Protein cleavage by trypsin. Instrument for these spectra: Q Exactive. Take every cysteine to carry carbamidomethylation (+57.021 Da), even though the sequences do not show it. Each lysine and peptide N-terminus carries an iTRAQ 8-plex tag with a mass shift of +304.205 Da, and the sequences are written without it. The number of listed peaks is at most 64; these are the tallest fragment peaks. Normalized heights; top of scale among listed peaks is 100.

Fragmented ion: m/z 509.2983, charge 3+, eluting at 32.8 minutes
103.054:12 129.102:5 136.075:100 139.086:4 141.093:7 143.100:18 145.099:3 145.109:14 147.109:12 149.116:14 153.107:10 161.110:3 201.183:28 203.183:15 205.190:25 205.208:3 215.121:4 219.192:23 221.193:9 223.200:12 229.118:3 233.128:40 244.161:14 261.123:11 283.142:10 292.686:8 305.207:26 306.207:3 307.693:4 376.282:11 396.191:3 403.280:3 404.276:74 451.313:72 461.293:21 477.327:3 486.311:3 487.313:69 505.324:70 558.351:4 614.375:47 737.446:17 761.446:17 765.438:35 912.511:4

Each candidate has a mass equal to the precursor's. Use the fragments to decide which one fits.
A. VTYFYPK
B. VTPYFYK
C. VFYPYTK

Option B. Matched b and y ions per candidate: 3 for A, 8 for B and 2 for C.

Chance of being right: 95%
Matched peaks:
136.075 → Y immonium
233.128 → int PY-CO
261.123 → int PY
307.693 → y2 2+
376.282 → a1
404.276 → b1
451.313 → y1
477.327 → a2
487.313 → b2-H2O
505.324 → b2
614.375 → y2
737.446 → a4
761.446 → y3
765.438 → b4
912.511 → b5